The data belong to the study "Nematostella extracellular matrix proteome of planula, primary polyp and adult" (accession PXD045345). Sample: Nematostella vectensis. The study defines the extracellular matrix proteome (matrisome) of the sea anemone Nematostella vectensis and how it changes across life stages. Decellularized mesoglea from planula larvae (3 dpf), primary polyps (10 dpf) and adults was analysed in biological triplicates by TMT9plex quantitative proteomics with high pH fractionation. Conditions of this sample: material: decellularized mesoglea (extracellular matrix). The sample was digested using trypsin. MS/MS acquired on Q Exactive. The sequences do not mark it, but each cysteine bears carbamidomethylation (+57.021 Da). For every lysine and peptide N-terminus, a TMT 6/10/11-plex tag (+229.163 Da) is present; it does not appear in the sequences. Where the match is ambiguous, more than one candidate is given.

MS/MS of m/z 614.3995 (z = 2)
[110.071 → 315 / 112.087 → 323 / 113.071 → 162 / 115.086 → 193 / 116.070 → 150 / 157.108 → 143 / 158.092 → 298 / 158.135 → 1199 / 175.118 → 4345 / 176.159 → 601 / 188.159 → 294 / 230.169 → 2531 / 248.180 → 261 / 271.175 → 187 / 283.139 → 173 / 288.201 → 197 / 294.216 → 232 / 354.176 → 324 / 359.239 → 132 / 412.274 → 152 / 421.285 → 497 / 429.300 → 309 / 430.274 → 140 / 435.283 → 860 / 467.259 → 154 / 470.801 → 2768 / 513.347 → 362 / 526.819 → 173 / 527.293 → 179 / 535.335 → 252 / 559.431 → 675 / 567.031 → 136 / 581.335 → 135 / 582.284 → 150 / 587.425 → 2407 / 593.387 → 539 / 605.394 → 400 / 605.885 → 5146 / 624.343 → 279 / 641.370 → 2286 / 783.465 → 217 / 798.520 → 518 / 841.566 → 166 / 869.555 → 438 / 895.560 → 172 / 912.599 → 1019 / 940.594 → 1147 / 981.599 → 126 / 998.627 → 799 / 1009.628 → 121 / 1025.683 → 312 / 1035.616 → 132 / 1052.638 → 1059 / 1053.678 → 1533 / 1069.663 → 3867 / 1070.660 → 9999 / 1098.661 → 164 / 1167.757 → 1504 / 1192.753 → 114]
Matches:
1. KPNAAIR [confident]
Modifications: only the fixed ones; Precursor error: -1.7 ppm; Bonds covered: 5 of 6; Protein match: Hsp70-interacting protein N-terminal domain-containing protein (NEMVEDRAFT_v1g79755, A7RFM8); Protein's organism: Nematostella vectensis; Neutral mass: 1226.784 Da
Ions assigned: 175.118 = y1; 288.201 = y2; 359.239 = y3; 430.274 = y4; 641.370 = y6; 587.425 = b1; 798.520 = b3; 869.555 = b4; 435.283 = b4(2+); 940.594 = b5; 470.801 = b5(2+); 1053.678 = b6; 157.108 = y1-H2O; 158.092 = y1-NH3; 271.175 = y2-NH3; 527.293 = y5-NH3; 624.343 = y6-NH3; 559.431 = a1; 841.566 = a4; 912.599 = a5; 1025.683 = a6; 605.394 = parent-H2O(2+); 605.885 = parent-NH3(2+); 283.139 = int(PNA); 354.176 = int(PNAA); 467.259 = int(PNAAI); 112.087 = imm(R-NH3); 230.169 = cleaved tag